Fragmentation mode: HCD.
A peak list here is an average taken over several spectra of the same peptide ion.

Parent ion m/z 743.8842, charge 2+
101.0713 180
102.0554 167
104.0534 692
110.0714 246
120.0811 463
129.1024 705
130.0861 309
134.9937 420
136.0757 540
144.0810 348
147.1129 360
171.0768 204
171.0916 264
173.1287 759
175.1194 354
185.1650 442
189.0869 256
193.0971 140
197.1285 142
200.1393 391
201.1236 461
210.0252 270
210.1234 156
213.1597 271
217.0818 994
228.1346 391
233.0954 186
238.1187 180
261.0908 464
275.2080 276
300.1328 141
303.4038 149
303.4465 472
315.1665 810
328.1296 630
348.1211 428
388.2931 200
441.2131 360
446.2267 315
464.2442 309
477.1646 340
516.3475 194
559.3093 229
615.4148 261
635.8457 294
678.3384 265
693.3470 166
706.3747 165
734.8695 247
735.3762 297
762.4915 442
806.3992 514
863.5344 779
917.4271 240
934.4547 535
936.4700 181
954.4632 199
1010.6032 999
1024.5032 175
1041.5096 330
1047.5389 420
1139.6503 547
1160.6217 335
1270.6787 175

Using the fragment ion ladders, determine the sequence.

For the precursor at m/z 743.8842 in charge state 2+, the neutral mass is 1485.754 Da.

The y series is read from the C-terminus and starts from water plus a proton (19.018):
y1 147.1129: +128.0951 = K
y2 275.2080: +128.0951 = K
y3 388.2931: +113.0851 = L/I
y4 516.3475: +128.0544 = Q
y5 615.4148: +99.0673 = V
y6 762.4915: +147.0767 = F
y7 863.5344: +101.0429 = T
y8 1010.6032: +147.0688 = F
y9 1139.6503: +129.0471 = E
y10 1270.6787: +131.0284 = M
The last y ion falls 216.08 short of MH+, which corresponds to a gap, perhaps C + L/I, or D + T, or E + S

The b series goes from the N-terminus, and its starting value is a proton (1.007):
b2 217.0818: +216.0745 = a gap, perhaps C + L/I, or D + T, or E + S
b3 348.1211: +131.0393 = M
b4 477.1646: +129.0435 = E

Together the steps give <216.0745>MEFTFVQLKK, with each open stretch written as its mass. L = Leu or Ile.

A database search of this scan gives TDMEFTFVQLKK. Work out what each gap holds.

- TD: calculated 216.075, observed 216.0745
The whole peptide comes to 1485.754 Da, against 1485.754 measured.

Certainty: very strong
Fragment annotation:
mz,ion
147.1129,y1+ +K
275.2080,y2+ +K
388.2931,y3+ +L
516.3475,y4+ +Q
615.4148,y5+ +V
762.4915,y6+ +F
863.5344,y7+ +T
1010.6032,y8+ +F
1139.6503,y9+ +E
1270.6787,y10+ +M
635.8457,y10++
693.3470,y11++ +D
217.0818,b2+ +TD
348.1211,b3+ +M
477.1646,b4+ +E
129.1024,y1-H2O+
130.0861,y1-NH3+
189.0869,a2+
734.8695,p-H2O++
735.3762,p-NH3++
101.0713,immonium Q
102.0554,immonium E
104.0534,immonium M
120.0811,immonium F